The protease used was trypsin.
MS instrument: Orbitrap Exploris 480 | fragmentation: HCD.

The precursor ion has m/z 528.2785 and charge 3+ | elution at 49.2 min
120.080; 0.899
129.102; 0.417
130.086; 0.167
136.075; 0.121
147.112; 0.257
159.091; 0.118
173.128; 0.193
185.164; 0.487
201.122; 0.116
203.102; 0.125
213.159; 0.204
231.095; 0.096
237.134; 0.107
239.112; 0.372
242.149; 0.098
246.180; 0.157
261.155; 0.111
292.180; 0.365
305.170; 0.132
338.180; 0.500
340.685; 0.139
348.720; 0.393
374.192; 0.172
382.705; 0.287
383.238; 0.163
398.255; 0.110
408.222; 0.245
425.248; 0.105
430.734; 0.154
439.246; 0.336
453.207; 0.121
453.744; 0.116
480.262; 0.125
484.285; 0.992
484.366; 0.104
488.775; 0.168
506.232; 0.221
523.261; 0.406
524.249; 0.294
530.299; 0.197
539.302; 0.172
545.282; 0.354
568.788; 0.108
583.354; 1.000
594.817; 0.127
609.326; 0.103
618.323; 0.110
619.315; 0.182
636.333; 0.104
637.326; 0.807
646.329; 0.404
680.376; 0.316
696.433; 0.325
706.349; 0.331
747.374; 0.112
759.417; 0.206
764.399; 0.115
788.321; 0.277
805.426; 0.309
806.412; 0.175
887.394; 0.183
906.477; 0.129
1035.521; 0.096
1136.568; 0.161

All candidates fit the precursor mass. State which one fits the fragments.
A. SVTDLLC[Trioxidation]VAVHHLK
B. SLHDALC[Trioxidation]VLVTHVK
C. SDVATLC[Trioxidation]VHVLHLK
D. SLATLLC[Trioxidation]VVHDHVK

It is B, SLHDALC[Trioxidation]VLVTHVK. Per candidate, the matched b and y ions number 1 for A, 17 for B, 1 for C and 4 for D.

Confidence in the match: high
Peak assignments: {"y1-H2O": 129.10, "y1-NH3": 130.09, "y1": 147.11, "a2": 173.13, "internal-VL-CO": 185.16, "b2": 201.12, "internal-VL": 213.16, "internal-HV": 237.13, "internal-TH": 239.11, "y2": 246.18, "y5(2+)": 292.18, "b3": 338.18, "y6(2+)": 348.72, "y3": 383.24, "y7(2+)": 398.26, "b4": 453.21, "y4": 484.29, "b5-H2O": 506.23, "b5": 524.25, "y9(2+)": 530.30, "y5": 583.35, "b6-H2O": 619.32, "b6": 637.33, "y6": 696.43, "b7": 788.32, "b8": 887.39}